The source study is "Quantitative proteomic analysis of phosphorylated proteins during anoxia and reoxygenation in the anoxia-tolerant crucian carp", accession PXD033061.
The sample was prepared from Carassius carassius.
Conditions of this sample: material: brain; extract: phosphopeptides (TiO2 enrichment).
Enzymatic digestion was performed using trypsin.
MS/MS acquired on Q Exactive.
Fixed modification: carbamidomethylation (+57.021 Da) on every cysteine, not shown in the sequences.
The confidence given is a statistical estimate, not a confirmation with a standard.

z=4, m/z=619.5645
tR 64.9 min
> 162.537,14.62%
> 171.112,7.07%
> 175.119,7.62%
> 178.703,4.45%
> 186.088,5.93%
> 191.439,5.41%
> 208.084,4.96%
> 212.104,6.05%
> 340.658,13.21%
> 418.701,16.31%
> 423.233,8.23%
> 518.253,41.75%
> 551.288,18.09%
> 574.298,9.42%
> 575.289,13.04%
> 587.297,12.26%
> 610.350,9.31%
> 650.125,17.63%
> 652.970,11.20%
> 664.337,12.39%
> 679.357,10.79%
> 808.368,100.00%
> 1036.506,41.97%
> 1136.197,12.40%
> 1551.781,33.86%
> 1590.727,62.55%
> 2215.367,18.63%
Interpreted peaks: 175.119 -> y1 +R, 423.233 -> y3 +TF, 551.288 -> y4 +Q, 679.357 -> y5 +Q, 1036.506 -> y8 +DEL, 664.337 -> y10++ +YK, 340.658 -> b5++, 808.368 -> b6 +Q, 518.253 -> b8++ +VQ, 574.298 -> y9-NH3++, 1551.781 -> y12-NH3
Candidate peptides:
1. RQHEEQVQIYKDELQQTFR - 99%
Mods: none
Elemental formula: C107H167N33O35
Calculated mass: 2474.2302 Da
Error: -0.5 ppm
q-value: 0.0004
Residues whose order the peaks leave open: R1-E5, V7-Q8, Y10-K11, D12-L14, T17-F18